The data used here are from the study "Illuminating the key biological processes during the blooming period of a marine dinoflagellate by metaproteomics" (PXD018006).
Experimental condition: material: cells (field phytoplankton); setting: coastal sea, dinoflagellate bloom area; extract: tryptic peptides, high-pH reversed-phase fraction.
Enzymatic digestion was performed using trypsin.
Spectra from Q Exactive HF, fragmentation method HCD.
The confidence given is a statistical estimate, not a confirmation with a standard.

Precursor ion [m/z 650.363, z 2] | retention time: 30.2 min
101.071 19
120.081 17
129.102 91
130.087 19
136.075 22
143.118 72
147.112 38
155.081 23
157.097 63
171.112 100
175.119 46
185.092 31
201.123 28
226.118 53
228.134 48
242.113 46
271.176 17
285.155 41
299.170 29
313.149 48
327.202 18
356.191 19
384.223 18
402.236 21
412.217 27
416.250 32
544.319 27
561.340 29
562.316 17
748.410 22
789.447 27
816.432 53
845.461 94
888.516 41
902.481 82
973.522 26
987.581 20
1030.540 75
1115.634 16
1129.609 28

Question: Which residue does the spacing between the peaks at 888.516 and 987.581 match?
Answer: Between the peaks lies a gap of 99.065, matching valine (V), for which the residue mass is 99.068.

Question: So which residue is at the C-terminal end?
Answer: Residue: lysine (K).

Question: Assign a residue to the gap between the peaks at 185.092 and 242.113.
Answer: The interval measures 57.021 and matches glycine (G), residue mass 57.021.

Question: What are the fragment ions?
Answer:
- y1, 147.112
- y6, 562.316
- y8, 789.447
- y9, 888.516
- y10, 987.581
- y12, 1115.634
- b2, 185.092
- b3, 242.113
- b4, 313.149
- b5, 412.217
- y1-H2O, 129.102
- y1-NH3, 130.087
- y2-NH3, 201.123
- y3-H2O, 271.176
- a2, 157.097
- a4, 285.155
- a5, 384.223
- int. PGA, 226.118
- int. GAV, 228.134
- int. VNI, 327.202

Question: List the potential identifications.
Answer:
* SPGAVVNISSVAAK, very likely